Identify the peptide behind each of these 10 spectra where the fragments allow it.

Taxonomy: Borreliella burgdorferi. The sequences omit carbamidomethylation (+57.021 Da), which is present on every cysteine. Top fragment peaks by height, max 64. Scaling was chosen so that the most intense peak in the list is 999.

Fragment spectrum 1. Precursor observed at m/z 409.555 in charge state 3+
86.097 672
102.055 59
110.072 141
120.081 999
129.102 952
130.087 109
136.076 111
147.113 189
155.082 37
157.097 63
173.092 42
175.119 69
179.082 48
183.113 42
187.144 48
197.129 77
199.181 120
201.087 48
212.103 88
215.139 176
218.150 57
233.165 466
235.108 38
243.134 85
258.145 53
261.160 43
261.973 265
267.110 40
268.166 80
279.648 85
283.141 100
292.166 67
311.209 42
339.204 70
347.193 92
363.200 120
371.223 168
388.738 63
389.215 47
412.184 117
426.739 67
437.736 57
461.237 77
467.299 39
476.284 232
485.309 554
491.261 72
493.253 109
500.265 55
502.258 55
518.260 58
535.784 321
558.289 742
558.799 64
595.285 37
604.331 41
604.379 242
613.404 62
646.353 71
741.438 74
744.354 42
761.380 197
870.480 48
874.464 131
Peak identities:
175.119  y1
363.200  y3
476.284  y4
604.379  y5
741.438  y6
371.223  y6(2+)
870.480  y7
500.265  y8(2+)
535.784  y9(2+)
426.739  y7-H2O(2+)
491.261  y8-H2O(2+)
86.097  immonium L/I
102.055  immonium E
110.072  immonium H
Peptide: [Acetyl]-IAEEHKISTR via the M+1 peak 90%
Backbone bonds with an ion: 8 of 9

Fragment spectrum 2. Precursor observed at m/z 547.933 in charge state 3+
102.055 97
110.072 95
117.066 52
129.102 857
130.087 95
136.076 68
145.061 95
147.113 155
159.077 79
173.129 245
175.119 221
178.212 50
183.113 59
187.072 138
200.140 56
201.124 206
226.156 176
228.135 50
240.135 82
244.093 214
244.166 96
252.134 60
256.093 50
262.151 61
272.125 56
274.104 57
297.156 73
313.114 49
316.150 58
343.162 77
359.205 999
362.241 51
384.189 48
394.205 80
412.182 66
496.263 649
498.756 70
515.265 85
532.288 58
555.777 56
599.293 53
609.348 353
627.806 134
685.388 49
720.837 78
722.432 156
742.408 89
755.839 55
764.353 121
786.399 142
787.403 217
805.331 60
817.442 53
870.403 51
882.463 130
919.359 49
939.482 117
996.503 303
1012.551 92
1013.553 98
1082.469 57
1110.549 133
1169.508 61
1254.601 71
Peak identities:
175.119  y1
262.151  y2
359.205  y3
496.263  y4
609.348  y5
722.432  y6
882.463  y7
939.482  y8
996.503  y9
498.756  y9(2+)
1110.549  y10
555.777  y10(2+)
599.293  y11(2+)
1254.601  y12
627.806  y12(2+)
720.837  y14(2+)
764.353  y15(2+)
201.124  b2
919.359  b10
755.839  y15-NH3(2+)
183.113  b2-H2O
240.135  b3-H2O
173.129  a2
117.066  int. SG-CO
145.061  int. SG
159.077  int. GE-CO
187.072  int. GE
244.093  int. GEG
256.093  int. SGE-H2O
274.104  int. SGE
102.055  immonium E
110.072  immonium H
Peptide: ISGEGSNGGCIIHPSR via the M+1 peak 99%
Backbone bonds with an ion: 14 of 15

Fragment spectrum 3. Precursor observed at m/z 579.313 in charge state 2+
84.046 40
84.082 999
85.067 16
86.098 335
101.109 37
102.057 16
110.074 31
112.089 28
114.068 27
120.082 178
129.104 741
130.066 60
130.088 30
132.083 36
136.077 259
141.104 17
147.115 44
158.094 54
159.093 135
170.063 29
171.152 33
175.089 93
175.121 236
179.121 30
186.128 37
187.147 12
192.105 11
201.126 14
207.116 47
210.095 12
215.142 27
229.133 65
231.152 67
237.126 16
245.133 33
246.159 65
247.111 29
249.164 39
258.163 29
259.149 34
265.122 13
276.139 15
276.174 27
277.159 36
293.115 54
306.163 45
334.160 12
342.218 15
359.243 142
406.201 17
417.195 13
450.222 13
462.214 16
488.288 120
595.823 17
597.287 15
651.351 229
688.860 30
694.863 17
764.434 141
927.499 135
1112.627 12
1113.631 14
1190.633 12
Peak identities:
175.121  y1
246.159  y2
359.243  y3
488.288  y4
651.351  y5
764.434  y6
927.499  y7
158.094  y1-NH3
229.133  y2-NH3
342.218  y3-NH3
406.201  int. LYE
84.046  immonium E-H2O
84.082  immonium K-NH3
86.098  immonium L/I
101.109  immonium K
102.057  immonium E
112.089  immonium R-NH3
136.077  immonium Y
Peptide: [Acetyl]-GKYLYEIAR via the M+3 peak 99%
Backbone bonds with an ion: 7 of 8

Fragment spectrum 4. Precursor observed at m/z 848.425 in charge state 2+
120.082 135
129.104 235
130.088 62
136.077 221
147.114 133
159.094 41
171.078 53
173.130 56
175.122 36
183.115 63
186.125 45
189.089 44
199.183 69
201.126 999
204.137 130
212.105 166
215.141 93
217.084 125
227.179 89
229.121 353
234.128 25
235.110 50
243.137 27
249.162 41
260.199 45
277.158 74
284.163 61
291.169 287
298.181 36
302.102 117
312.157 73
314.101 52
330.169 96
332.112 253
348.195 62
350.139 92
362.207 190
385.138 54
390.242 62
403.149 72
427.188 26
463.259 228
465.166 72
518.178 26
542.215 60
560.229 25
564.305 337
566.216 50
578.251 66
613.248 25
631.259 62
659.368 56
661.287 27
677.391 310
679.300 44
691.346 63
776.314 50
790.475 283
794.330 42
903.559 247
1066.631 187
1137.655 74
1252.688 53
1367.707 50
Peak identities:
147.114  y1
260.199  y2
790.475  y7
903.559  y8
1066.631  y9
129.104  y1-H2O
130.088  y1-NH3
136.077  immonium Y
Peptide: KEY[Phospho]EYLSSIKN[Deamidated]IK 98%
Backbone bonds with an ion: 5 of 12

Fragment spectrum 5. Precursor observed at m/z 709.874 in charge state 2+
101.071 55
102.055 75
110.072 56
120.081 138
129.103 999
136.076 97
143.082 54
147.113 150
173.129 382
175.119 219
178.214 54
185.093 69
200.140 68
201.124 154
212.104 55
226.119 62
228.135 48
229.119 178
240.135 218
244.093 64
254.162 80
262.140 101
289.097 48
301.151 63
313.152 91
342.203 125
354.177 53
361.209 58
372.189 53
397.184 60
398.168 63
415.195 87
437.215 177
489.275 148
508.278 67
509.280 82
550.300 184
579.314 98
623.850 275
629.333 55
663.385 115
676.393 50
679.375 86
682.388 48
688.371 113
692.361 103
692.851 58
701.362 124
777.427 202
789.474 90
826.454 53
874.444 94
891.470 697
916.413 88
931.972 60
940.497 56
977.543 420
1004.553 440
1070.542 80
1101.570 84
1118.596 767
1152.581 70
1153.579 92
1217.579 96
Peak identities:
175.119  y1
437.215  y3
550.300  y4
663.385  y5
777.427  y6
891.470  y7
1004.553  y8
1118.596  y9
623.850  y10(2+)
874.444  y7-NH3
1101.570  y9-NH3
489.275  int. LIFD
102.055  immonium E
120.081  immonium F
Peptide: [Acetyl]-EKNINNLIFDR via the M+1 peak 90%
Backbone bonds with an ion: 9 of 10

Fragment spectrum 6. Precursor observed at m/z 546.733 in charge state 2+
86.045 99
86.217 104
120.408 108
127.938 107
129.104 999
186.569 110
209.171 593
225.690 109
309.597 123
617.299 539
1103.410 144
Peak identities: -
Peptide: no peptide assigned

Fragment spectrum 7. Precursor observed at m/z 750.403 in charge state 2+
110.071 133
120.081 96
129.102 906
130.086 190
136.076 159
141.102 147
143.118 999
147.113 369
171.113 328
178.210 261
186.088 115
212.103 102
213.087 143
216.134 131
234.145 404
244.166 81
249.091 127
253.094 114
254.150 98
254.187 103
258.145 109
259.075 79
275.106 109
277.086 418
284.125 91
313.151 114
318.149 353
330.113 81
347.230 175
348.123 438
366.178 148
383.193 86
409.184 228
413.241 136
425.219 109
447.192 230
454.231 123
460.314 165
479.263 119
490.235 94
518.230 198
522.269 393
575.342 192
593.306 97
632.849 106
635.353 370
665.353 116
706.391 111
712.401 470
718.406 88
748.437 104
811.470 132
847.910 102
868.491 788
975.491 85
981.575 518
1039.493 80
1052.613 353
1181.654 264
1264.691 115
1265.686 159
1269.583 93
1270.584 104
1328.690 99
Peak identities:
147.113  y1
234.145  y2
347.230  y3
460.314  y4
575.342  y5
712.401  y6
811.470  y7
868.491  y8
981.575  y9
1052.613  y10
1181.654  y11
1328.690  y12
171.113  b2
318.149  b3
447.192  b4
518.230  b5
1039.493  b10
129.102  y1-H2O
130.086  y1-NH3
216.134  y2-H2O
1264.691  y12-CH4SO
254.150  b3-CH4SO
383.193  b4-CH4SO
454.231  b5-CH4SO
975.491  b10-CH4SO
143.118  a2
490.235  a5
249.091  int. M[Oxidation]E-CO
253.094  int. HD
259.075  int. M[Oxidation]E-H2O
277.086  int. M[Oxidation]E
330.113  int. M[Oxidation]EA-H2O
348.123  int. M[Oxidation]EA
366.178  int. HDI
409.184  int. GVHD
479.263  int. HDIL
110.071  immonium H
1265.686  y12-CH4SO M+1
Peptide: AVM[Oxidation]EALGVHDILSK via the M+1 peak 99%
Backbone bonds with an ion: 12 of 13

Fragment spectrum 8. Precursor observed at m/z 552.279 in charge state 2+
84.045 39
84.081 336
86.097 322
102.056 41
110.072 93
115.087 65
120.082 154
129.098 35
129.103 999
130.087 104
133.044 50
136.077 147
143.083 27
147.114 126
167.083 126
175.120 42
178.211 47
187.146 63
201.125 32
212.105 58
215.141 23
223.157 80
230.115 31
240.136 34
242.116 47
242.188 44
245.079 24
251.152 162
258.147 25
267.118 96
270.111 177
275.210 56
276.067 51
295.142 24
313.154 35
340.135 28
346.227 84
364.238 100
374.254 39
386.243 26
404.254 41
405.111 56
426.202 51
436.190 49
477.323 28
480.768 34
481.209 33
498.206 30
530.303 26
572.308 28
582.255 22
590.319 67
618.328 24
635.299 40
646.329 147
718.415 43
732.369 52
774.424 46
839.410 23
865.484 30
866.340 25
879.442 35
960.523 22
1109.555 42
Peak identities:
147.114  y1
275.210  y2
404.254  y3
590.319  y5
718.415  y6
129.103  y1-H2O
130.087  y1-NH3
386.243  y3-H2O
572.308  y5-H2O
84.045  immonium E-H2O
84.081  immonium K-NH3
86.097  immonium L/I
102.056  immonium E
Peptide: [Acetyl]-N[Deamidated]LN[Deamidated]KDAEKK 85%
Backbone bonds with an ion: 5 of 8

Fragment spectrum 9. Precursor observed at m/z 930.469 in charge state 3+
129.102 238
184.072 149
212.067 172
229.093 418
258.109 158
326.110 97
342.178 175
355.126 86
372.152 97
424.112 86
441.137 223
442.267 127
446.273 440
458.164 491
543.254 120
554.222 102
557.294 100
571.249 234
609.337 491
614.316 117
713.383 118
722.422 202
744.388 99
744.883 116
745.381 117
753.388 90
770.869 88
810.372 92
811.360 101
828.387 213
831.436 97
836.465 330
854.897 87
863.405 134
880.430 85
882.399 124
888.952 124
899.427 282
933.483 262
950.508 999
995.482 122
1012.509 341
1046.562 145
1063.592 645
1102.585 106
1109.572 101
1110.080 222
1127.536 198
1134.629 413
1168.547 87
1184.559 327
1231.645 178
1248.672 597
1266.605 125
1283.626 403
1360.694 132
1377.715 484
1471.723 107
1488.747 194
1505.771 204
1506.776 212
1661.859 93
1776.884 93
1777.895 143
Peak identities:
446.273  y4
609.337  y5
722.422  y6
836.465  y7
950.508  y8
1063.592  y9
1134.629  y10
1248.672  y11
1377.715  y12
1505.771  y13
753.388  y13(2+)
1661.859  y15
831.436  y15(2+)
1776.884  y16
888.952  y16(2+)
1109.572  y20(2+)
229.093  b2
458.164  b4
571.249  b5
828.387  b7
899.427  b8
1012.509  b9
1127.536  b10
1184.559  b11
1283.626  b12
770.869  b14(2+)
863.405  b16(2+)
129.102  y1-H2O
933.483  y8-NH3
1046.562  y9-NH3
1231.645  y11-NH3
1360.694  y12-NH3
1488.747  y13-NH3
744.388  y13-H2O(2+)
744.883  y13-NH3(2+)
880.430  y16-NH3(2+)
212.067  b2-NH3
326.110  b3-NH3
441.137  b4-NH3
554.222  b5-NH3
810.372  b7-H2O
811.360  b7-NH3
882.399  b8-NH3
995.482  b9-NH3
1266.605  b12-NH3
854.897  b16-NH3(2+)
543.254  a5
258.109  int. QE
342.178  int. INN
372.152  int. QEN
442.267  int. IKEA
745.381  y13-NH3(2+) M+1
1110.080  y20(2+) M+1
1506.776  y13 M+1
1777.895  y16 M+1
Peptide: NNNDIKEALN[Deamidated]GVQENAINNLYGNKK via the M+1 peak 99%
Backbone bonds with an ion: 18 of 24

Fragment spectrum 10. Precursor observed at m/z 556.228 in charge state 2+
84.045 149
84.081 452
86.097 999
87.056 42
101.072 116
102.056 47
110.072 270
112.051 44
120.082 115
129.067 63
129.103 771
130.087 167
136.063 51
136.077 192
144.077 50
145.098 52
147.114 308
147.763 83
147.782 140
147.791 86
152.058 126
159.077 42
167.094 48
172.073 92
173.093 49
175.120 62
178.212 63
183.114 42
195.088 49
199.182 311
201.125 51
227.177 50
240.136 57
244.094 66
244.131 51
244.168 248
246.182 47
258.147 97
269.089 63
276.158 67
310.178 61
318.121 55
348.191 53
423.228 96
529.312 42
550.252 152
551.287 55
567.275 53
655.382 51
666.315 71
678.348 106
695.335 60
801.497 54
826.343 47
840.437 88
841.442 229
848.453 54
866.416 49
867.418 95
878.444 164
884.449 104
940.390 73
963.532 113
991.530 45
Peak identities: -
Peptide: none found